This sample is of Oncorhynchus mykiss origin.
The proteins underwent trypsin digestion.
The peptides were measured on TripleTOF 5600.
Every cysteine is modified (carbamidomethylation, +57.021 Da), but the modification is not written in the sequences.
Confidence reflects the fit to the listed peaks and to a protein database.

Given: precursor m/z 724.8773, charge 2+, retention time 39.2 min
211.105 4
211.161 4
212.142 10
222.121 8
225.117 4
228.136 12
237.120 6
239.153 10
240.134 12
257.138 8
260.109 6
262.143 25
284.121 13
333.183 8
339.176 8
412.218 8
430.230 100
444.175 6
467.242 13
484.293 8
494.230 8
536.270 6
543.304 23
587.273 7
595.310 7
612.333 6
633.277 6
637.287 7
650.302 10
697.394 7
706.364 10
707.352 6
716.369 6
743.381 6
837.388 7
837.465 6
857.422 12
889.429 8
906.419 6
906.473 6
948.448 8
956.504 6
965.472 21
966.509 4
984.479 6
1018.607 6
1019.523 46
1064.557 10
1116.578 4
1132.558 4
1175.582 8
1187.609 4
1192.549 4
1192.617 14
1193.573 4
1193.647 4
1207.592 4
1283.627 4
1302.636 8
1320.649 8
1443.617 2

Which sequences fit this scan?
KQQVQMYLPADK [99%]

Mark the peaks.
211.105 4 unknown
211.161 4 unknown
212.142 10 unknown
222.121 8 unknown
225.117 4 unknown
228.136 12 unknown
237.120 6 unknown
239.153 10 b2-H2O
240.134 12 b2-NH3
257.138 8 unknown
260.109 6 unknown
262.143 25 y2
284.121 13 internal-PAD
333.183 8 y3
339.176 8 unknown
412.218 8 y4-H2O
430.230 100 y4
444.175 6 unknown
467.242 13 unknown
484.293 8 b4
494.230 8 unknown
536.270 6 unknown
543.304 23 y5
587.273 7 unknown
595.310 7 b5-NH3
612.333 6 b5
633.277 6 unknown
637.287 7 unknown
650.302 10 unknown
697.394 7 unknown
706.364 10 y6
707.352 6 unknown
716.369 6 parent-NH3++
743.381 6 b6
837.388 7 unknown
837.465 6 unknown
857.422 12 unknown
889.429 8 b7-NH3
906.419 6 unknown
906.473 6 unknown
948.448 8 y8-NH3
956.504 6 unknown
965.472 21 y8
966.509 4 unknown
984.479 6 unknown
1018.607 6 unknown
1019.523 46 b8
1064.557 10 y9
1116.578 4 b9
1132.558 4 unknown
1175.582 8 y10-NH3
1187.609 4 b10
1192.549 4 unknown
1192.617 14 y10
1193.573 4 unknown
1193.647 4 unknown
1207.592 4 unknown
1283.627 4 unknown
1302.636 8 b11
1320.649 8 y11
1443.617 2 unknown

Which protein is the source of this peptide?
Maltase (A0A8K9XXQ2), residues 642 to 653; it is shared, with other genes numbering 9.